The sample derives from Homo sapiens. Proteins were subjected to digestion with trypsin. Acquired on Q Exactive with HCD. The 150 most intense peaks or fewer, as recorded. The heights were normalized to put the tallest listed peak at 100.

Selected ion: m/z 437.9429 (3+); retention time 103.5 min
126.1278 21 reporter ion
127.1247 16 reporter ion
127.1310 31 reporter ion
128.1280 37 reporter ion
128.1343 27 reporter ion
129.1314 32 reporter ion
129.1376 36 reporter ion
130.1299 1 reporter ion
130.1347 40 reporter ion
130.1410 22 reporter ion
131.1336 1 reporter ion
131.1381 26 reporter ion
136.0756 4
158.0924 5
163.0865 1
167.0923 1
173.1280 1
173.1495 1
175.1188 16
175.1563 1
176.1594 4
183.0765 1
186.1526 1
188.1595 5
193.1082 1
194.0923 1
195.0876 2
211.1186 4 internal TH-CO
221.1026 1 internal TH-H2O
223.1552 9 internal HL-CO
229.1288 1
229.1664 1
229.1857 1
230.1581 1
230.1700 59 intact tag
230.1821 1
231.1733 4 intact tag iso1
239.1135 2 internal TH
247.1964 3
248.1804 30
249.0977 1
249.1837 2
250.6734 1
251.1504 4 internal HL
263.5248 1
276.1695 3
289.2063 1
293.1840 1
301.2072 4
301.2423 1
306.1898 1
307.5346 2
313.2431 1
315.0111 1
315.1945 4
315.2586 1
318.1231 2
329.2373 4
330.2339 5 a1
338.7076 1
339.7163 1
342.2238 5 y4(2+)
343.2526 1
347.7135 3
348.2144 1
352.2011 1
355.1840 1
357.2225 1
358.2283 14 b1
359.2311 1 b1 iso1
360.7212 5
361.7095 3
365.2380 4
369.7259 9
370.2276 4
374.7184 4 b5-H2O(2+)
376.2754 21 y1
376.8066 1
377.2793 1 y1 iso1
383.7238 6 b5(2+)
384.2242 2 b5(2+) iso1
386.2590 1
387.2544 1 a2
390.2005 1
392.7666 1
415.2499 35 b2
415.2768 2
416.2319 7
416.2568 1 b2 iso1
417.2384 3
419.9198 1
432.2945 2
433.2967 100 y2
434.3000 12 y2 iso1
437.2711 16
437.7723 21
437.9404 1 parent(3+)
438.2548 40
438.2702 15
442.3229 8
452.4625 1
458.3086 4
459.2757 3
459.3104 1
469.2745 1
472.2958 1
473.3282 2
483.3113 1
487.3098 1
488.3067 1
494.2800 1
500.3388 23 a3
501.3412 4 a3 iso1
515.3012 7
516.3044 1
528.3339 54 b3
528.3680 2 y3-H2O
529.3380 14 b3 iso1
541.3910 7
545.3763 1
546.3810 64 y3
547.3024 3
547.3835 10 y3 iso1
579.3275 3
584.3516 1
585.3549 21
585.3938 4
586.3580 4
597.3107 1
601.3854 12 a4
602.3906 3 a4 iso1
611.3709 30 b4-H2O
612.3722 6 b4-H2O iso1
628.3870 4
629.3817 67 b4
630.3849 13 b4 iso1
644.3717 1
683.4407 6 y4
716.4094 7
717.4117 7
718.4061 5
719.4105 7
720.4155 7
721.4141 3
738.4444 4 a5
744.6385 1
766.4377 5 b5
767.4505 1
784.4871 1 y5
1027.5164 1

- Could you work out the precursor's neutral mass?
  The m/z less the proton mass (1.00728), all multiplied by 3, is 1310.807 Da.

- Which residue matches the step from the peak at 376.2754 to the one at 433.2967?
  The separation is 57.0213, consistent with glycine (G) at residue mass 57.0215.

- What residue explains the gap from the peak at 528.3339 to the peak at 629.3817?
  The gap comes to 101.0478. The residue that fits is threonine (T), residue mass 101.0477.

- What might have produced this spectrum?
  [TMT6plex]-QGLTHLGK[TMT6plex]
Conf.: 99%

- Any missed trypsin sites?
  None present.

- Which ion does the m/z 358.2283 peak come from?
  m/z 358.2283 represents b1, namely the first residue (Q), charge 1+.

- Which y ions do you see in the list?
  y1, y2, y3, y4 and y5.

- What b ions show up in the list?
  b1, b2, b3, b4 and b5.